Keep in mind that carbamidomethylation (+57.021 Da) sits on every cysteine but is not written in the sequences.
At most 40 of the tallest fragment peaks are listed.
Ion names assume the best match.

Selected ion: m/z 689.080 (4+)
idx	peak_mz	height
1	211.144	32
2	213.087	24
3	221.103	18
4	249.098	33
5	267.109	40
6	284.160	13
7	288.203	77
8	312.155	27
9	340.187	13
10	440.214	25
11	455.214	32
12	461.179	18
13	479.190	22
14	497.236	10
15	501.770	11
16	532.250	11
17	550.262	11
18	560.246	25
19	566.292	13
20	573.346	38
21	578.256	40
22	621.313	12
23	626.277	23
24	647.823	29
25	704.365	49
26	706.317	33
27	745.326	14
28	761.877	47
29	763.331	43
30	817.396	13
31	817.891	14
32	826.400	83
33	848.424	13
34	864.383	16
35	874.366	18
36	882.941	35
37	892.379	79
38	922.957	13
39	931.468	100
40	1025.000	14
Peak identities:
y2 288.203
y4 573.346
y8++ 501.770
y9++ 566.292
y10++ 647.823
y11++ 704.365
y12++ 761.877
y13++ 826.400
y14++ 882.941
y15++ 931.468
y15+++ 621.313
b2 267.109
b4 479.190
b5 578.256
b6 706.317
b7 763.331
b8 892.379
y13-H2O++ 817.396
y13-NH3++ 817.891
y15-NH3++ 922.957
b2-H2O 249.098
b4-H2O 461.179
b5-H2O 560.246
b7-H2O 745.326
b8-H2O 874.366
a5 550.262
a8 864.383
int(PI) 211.144
int(PD) 213.087
int(PDV) 312.155
int(EPI) 340.187
int(PDVQ) 440.214
int(PIED) 455.214
int(PDVQG) 497.236
int(PDVQGE) 626.277
Proposed sequence: EHPDVQGEPIEDLYETVNDREIR
Probability correct: 0.99
Lower-ranked matches: -
Elemental formula: C117H181N33O44
Calculated mass: 2752.2940 Da
Intensity explained: 94%
Bond coverage: 15 of 22
Protein match: Lectin, mannose-binding, 1 (lman1, A0A8C4H2J1)
Protein's organism: Dicentrarchus labrax
Observed mass: 2752.291 Da

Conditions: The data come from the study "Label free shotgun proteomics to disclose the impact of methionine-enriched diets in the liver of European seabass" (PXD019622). The sample material stems from Dicentrarchus labrax. Recorded for this sample: material: liver; time: 85 days of feeding. The proteins were cleaved with trypsin. The data come from Q Exactive.